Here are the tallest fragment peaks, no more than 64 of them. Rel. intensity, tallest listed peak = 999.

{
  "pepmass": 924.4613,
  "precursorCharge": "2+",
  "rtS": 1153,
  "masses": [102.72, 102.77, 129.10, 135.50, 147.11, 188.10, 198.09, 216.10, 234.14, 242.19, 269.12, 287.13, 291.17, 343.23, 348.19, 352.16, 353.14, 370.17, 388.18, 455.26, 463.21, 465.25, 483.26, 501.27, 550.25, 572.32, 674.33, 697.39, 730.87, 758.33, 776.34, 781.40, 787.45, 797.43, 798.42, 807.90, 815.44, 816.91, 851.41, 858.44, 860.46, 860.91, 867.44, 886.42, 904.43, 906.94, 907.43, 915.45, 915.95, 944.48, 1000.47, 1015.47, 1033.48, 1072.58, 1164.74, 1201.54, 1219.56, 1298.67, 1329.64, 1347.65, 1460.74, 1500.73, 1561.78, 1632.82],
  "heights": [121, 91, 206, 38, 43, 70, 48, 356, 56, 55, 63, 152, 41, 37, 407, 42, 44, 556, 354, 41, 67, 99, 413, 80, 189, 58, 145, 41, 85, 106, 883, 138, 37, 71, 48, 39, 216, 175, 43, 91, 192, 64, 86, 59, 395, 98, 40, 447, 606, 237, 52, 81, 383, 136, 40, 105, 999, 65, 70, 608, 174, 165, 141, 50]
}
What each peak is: [(147.11, "y1+ +K"), (234.14, "y2+ +S"), (291.17, "y3+ +G"), (348.19, "y4+ +G"), (463.21, "y5+ +D"), (550.25, "y6+ +S"), (776.34, "y8+ +PE"), (904.43, "y9+ +K"), (1033.48, "y10+ +E"), (1219.56, "y11+ +W"), (1347.65, "y12+ +K"), (674.33, "y12++"), (1460.74, "y13+ +I"), (730.87, "y13++"), (1561.78, "y14+ +T"), (781.40, "y14++"), (1632.82, "y15+ +A"), (816.91, "y15++"), (867.44, "y16++ +T"), (216.10, "b2+ +NT"), (287.13, "b3+ +A"), (388.18, "b4+ +T"), (501.27, "b5+ +I"), (815.44, "b7+ +KW"), (944.48, "b8+ +E"), (1072.58, "b9+ +K"), (1298.67, "b11+ +PE"), (1500.73, "b13+ +SD"), (851.41, "b16++ +GGS"), (129.10, "y1-H2O+"), (758.33, "y8-H2O+"), (886.42, "y9-H2O+"), (1015.47, "y10-H2O+"), (1201.54, "y11-H2O+"), (1329.64, "y12-H2O+"), (198.09, "b2-H2O+"), (269.12, "b3-H2O+"), (370.17, "b4-H2O+"), (483.26, "b5-H2O+"), (797.43, "b7-H2O+"), (798.42, "b7-NH3+"), (188.10, "a2+"), (787.45, "a7+"), (915.45, "p-H2O++"), (915.95, "p-NH3++"), (242.19, "int(IK)"), (343.23, "int(TIK)"), (572.32, "int(KWEK)")]
Plausible peptides:
1. NTATIKWEKPESDGGSK (prob. 0.99)
Modifications: none
Molecular formula: C79H126N22O29
Matched intensity: 90%
Cleavages seen: 15 of 16
Species: Homo sapiens

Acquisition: The origin of the sample is Homo sapiens. The sample: material: right atrium biopsy; clinical group: mitral valve regurgitation; fraction: 2. Protease: trypsin. Spectra were recorded on Q Exactive using HCD fragmentation.